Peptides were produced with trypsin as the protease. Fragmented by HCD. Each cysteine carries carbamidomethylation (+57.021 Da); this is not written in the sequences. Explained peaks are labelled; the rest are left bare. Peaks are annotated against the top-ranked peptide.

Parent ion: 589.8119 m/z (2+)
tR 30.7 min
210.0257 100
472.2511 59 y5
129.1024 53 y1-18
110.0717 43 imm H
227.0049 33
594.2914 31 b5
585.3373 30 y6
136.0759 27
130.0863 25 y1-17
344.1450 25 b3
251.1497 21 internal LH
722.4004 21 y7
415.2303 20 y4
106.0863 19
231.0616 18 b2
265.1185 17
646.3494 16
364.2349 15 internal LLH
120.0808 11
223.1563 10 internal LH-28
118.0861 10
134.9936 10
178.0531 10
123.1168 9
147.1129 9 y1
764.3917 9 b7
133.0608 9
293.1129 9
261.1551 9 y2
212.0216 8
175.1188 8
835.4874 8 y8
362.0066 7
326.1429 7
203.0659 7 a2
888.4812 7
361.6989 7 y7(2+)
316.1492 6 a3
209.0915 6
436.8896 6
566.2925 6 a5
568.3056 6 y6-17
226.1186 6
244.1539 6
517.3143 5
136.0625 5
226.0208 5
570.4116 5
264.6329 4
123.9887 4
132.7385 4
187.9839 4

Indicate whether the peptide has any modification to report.
No reportable modification.

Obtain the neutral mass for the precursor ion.
(m/z − 1.00728) × 2 = 1177.609 Da.

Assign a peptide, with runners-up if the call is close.
DDLLHIGPGNK - 0.99

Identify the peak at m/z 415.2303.
Assignment for m/z 415.2303: y4, i.e. the last 4 residues (PGNK), charge 1+.

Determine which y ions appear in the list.
y1, y2, y4, y5, y6, y7 and y8.

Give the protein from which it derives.
Nuclear pore membrane glycoprotein 210-like (NUP210L, Q5VU65), residues 1434 to 1444.